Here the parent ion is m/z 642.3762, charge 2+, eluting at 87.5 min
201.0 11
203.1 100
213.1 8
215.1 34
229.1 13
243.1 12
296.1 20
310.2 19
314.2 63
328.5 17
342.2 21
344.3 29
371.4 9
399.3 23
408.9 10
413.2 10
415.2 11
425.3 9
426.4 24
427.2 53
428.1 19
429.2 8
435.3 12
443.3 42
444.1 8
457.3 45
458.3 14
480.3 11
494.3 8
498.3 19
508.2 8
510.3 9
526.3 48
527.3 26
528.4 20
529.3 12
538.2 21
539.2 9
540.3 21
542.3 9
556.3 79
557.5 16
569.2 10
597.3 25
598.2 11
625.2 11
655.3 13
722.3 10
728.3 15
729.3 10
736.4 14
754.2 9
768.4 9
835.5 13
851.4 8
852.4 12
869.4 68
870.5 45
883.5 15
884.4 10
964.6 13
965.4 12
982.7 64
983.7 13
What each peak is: y2 (203.1), y4 (415.2), y7 (728.3), b2 (215.1), b4 (457.3), b5 (556.3), b8 (869.4), b9 (982.7), b3-18 (310.2), b5-18 (538.2), b7-18 (736.4), b8-18 (851.4), b9-18 (964.6), b4 isotope (458.3), b5-18 isotope (539.2), b5 isotope (557.5), b8 isotope (870.5), b9 isotope (983.7)
Suggested sequence: ITLEVPTDLVAL
How sure: 99%
Theoretical neutral mass: 1282.7384 Da; Share of listed intensity explained: 43%; Bond coverage: 6 of 11

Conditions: Sampled organism(s): Arabidopsis thaliana. Conditions of this sample: genotype: DCS6 overexpression (YFP tag); treatment: immunoprecipitation bait DCS6 (YFP tag). Protease used: trypsin. Instrument and fragmentation method: Orbitrap Fusion, HCD. Low-resolution MS/MS; allow 0.5 m/z on fragment masses.